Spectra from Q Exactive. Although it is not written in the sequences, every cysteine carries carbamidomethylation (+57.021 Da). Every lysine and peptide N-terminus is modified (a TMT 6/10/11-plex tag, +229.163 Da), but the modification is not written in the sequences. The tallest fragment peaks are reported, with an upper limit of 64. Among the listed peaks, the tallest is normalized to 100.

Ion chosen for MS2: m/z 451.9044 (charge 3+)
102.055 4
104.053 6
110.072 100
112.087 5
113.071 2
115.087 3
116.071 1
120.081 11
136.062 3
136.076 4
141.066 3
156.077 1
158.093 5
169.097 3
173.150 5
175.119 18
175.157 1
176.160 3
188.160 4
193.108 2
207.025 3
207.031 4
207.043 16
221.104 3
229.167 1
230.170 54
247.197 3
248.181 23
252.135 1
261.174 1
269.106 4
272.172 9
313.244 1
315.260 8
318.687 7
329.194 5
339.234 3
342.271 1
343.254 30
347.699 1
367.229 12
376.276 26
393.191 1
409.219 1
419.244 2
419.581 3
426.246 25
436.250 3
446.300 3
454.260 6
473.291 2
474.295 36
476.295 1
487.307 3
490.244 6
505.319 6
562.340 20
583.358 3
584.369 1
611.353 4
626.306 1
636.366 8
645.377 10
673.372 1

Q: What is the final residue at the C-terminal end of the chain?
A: Lysine (K).

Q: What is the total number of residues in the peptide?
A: Number of residues: 7.

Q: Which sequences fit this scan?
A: IMHT(ph)GEK (good, 85%) / MIHT(ph)GEK (speculative, 15%)

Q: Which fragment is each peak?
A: 102.055 E immonium, 104.053 M immonium, 110.072 H immonium, 230.170 whole tag, 269.106 internal-MH, 315.260 a1+, 343.254 b1+, 347.699 b4-H3PO4++, 376.276 y1+, 419.244 precursor-H3PO4+++, 419.581 precursor-H3PO4+++ 13C, 446.300 a2+, 474.295 b2+, 487.307 y2-H2O+, 505.319 y2+, 562.340 y3+, 583.358 a3+, 584.369 a3+ 13C, 611.353 b3+, 645.377 y4-H3PO4+